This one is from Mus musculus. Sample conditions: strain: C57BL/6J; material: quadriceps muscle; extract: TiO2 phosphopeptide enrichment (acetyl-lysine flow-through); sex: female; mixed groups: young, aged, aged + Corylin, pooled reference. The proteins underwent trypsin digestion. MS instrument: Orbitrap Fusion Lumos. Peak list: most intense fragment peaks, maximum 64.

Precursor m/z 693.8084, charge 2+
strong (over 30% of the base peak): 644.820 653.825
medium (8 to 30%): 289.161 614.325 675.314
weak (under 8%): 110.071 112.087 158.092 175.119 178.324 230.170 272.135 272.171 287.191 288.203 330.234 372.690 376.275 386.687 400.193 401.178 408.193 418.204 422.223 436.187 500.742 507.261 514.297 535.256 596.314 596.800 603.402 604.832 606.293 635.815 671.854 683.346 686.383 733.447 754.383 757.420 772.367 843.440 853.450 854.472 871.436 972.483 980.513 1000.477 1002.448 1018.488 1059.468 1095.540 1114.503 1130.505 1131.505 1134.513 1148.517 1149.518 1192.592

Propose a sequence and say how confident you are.
#1 (+229.16)-GC(+45.99)VAS(+79.97)PVEGGR 99%

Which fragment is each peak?
112.087 is imm(R-NH3) | 158.092 is y1-NH3 | 175.119 is y1 | 230.170 is tag ion | 272.135 is y3-NH3 | 287.191 is b1 | 289.161 is y3 | 400.193 is y4-H2O | 401.178 is y4-NH3 | 408.193 is a2 | 418.204 is y4 | 436.187 is b2 | 507.261 is a3 | 535.256 is b3 | 596.314 is y6-H2O | 606.293 is b4 | 614.325 is y6 | 644.820 is precursor-H3PO4²⁺ | 675.314 is b5-H3PO4 | 683.346 is y7-H3PO4 | 754.383 is y8-H3PO4 | 772.367 is b6-H3PO4 | 853.450 is y9-H3PO4 | 871.436 is b7-H3PO4 | 1000.477 is b8-H3PO4 | 1002.448 is y10-H3PO4

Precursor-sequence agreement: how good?
The computed m/z is 693.8091; the error is therefore -0.9 ppm.

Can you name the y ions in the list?
y1, y3, y4 and y6.

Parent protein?
Synaptopodin-2 (Synpo2, Q91YE8), residues 296 to 306.

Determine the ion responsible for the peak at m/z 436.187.
It is b2 at m/z 436.187: the first 2 residues (GC), charge 1+.